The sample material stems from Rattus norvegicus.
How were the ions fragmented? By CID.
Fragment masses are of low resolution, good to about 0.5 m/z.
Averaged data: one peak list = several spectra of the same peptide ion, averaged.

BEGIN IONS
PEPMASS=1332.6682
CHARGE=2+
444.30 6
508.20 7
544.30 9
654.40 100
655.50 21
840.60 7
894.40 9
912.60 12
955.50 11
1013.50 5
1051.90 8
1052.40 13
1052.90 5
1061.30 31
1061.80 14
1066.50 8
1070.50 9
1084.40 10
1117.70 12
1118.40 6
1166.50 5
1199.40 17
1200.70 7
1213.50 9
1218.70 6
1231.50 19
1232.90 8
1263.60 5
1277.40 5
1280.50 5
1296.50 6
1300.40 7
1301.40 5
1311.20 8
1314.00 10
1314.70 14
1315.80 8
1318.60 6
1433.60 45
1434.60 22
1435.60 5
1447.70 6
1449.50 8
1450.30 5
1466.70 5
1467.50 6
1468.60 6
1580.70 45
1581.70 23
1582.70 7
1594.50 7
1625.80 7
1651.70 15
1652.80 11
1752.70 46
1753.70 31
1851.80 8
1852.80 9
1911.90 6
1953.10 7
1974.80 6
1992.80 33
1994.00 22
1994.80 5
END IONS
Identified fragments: y4+ = 444.30, b5+ = 544.30, y6+ = 654.40, y6+ 13C = 655.50, y8+ = 840.60, b9-H2O+ = 894.40, b9+ = 912.60, y9+ = 955.50, b10+ = 1013.50, y20-H2O++ = 1051.90, y20++ = 1061.30, b11-H2O+ = 1066.50, y10+ = 1070.50, b11+ = 1084.40, y21++ = 1117.70, y11+ = 1199.40, b12-H2O+ = 1213.50, b12+ = 1231.50, b13-H2O+ = 1300.40, b13-H2O+ 13C = 1301.40, b13+ = 1318.60, y13+ = 1433.60, y13+ 13C = 1434.60, b14-H2O+ = 1447.70, y14+ = 1580.70, y14+ 13C = 1581.70, b15+ = 1594.50, y15+ = 1651.70, y15+ 13C = 1652.80, y16+ = 1752.70, y16+ 13C = 1753.70, y17+ = 1851.80, y17+ 13C = 1852.80, b18+ = 1911.90, b19-H2O+ = 1992.80, b19-H2O+ 13C = 1994.00
Match: SDVEIPATVTAFSFEDDSVPLSPLK (0.99)
Theoretical neutral mass: 2663.3218 Da
Backbone bonds with an ion: 15 of 24
Source protein: Gamma-adducin (Add3, Q62847)
Position in protein: 402-426
Species: Rattus norvegicus